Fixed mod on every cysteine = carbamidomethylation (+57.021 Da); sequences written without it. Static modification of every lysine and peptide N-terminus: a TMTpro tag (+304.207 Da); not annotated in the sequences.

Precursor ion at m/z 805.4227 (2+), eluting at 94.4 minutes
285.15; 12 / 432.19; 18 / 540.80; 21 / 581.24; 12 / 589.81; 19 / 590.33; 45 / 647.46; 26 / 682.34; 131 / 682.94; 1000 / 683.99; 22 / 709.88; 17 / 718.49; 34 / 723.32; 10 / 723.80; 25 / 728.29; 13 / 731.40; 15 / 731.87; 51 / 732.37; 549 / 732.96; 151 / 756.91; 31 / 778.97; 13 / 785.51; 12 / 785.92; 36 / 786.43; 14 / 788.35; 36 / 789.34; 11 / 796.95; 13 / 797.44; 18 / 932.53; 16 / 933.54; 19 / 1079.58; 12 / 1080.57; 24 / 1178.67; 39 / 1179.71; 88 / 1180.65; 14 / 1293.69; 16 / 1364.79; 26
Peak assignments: 432.19: y4, 932.53: b5, 1079.58: b6, 1178.67: b7, 788.35: y7-H2O, 647.46: a3
Proposed sequence: LQEEQFVNAVE (probable, 90%)
Formula: C65[13C]7H113N15[15N]2O24; Calculated mass: 1608.8320 Da; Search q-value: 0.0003; Residues the ladder does not order: L1-Q5, N8-E11

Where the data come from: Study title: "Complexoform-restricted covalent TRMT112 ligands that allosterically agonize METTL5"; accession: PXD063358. The sample comes from Homo sapiens. Conditions of this sample: strain: Ramos; material: cells; extract: streptavidin enrichment of probe-labelled proteins (protein-directed ABPP); method: TMT multiplex, MS3, Orbitrap; multiplexed conditions: DMSO or competitors FWG-1A, FWG-1B, FWG-2A, FWG-2B (50 µM, 3 h) followed by alkyne probes FWG-3A, FWG-3B, FWG-4A, FWG-4B (10 µM, 1 h); fraction: 03. For digestion, trypsin was used. Fragmentation by CID. Fragment m/z values are accurate only to about 0.5.